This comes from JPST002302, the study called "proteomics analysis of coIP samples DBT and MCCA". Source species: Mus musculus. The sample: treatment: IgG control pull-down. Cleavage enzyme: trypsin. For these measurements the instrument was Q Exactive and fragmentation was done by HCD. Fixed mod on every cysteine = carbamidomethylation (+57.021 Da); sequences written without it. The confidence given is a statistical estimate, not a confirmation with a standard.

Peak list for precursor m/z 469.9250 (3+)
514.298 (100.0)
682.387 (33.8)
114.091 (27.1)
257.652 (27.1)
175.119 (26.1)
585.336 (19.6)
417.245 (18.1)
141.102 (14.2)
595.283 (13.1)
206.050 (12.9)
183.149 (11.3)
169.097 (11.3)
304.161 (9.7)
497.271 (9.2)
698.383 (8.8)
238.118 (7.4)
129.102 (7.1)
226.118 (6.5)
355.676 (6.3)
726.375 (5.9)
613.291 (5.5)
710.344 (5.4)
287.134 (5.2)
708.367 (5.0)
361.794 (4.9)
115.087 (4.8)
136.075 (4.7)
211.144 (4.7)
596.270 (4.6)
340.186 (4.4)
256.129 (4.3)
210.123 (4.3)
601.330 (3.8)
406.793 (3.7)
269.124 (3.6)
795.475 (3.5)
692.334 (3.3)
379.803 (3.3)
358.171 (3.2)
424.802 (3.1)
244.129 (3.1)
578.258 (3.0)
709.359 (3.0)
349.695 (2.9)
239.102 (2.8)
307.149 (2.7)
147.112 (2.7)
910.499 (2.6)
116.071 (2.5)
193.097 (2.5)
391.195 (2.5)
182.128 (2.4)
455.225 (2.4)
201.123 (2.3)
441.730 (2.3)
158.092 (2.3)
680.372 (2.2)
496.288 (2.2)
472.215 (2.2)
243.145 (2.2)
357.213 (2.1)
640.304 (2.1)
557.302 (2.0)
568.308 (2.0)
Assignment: (+42.01)-VNNKDLPAPIER
ID confidence: almost certain, 99%
Next best: none
Modified residues: acetylation on the N-terminus | Mass error: +1.0 ppm | Matched intensity: 78% | Bond coverage: 9 of 11 | Neutral mass: 1406.753 Da
Peak labels: y(1) (175.119), y(2) (304.161), y(3) (417.245), y(4) (514.298), y(4)(2+) (257.652), y(5) (585.336), y(6) (682.387), y(7) (795.475), y(8) (910.499), b(2) (256.129), b(5) (613.291), b(5)(2+) (307.149), b(6) (726.375), y(1)-17 (158.092), y(2)-17 (287.134), y(4)-18 (496.288), y(4)-17 (497.271), y(5)-17 (568.308), b(2)-18 (238.118), b(2)-17 (239.102), b(5)-18 (595.283), b(5)-17 (596.270), b(6)-18 (708.367), a(1) (114.091), a(6) (698.383), internal PA-28 (141.102), internal PA (169.097), internal LP-28 (183.149), internal LP (211.144), internal NK (243.145), internal KD (244.129), internal PIE (340.186), internal KDL (357.213), internal NKD (358.171), internal NNKD (472.215)